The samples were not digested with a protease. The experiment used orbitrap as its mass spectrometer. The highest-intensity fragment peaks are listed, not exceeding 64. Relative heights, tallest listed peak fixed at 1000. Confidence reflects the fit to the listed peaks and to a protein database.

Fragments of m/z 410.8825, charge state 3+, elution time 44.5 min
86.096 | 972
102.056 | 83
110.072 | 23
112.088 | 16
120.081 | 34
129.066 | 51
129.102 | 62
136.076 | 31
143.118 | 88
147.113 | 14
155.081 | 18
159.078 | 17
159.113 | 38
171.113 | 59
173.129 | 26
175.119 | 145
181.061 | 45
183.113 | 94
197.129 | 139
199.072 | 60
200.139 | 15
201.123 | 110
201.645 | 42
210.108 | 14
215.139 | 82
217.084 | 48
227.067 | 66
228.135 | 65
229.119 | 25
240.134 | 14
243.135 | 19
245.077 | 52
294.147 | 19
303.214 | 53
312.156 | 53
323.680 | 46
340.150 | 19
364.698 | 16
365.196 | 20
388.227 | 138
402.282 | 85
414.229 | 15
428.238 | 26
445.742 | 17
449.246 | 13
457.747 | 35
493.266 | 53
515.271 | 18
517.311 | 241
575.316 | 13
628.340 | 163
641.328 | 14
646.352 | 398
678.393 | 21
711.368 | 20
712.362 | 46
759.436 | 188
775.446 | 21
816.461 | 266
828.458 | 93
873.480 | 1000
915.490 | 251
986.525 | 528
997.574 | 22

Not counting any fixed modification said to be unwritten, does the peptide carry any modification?
The answer is no.

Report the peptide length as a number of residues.
Residues: 11.

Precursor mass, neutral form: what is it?
Taking the proton mass 1.00728 off the m/z and then multiplying by 3 gives 1229.626 Da.

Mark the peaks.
{"175.119": "y1 +R", "303.214": "y2 +K", "402.282": "y3 +V", "201.645": "y3^2", "517.311": "y4 +D", "646.352": "y5 +E", "323.680": "y5^2", "759.436": "y6 +L", "816.461": "y7 +G", "873.480": "y8 +G", "245.077": "b2 +ED", "628.340": "y5-18", "428.238": "y8-18^2", "227.067": "b2-18", "340.150": "b3-18", "102.056": "a1", "217.084": "a2", "143.118": "int IG-28", "171.113": "int IG", "201.123": "int DI-28", "215.139": "int LE-28", "228.135": "int IGG", "229.119": "int DI", "243.135": "int LE", "86.096": "imm. L/I", "112.088": "imm. R-17"}

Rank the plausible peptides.
EDIGGLEDVKR
Reliability: firm, 99%

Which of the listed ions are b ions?
b2.

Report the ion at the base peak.
Ion y8 is the peak at m/z 873.480: the last 8 residues (GGLEDVKR), charge 1+.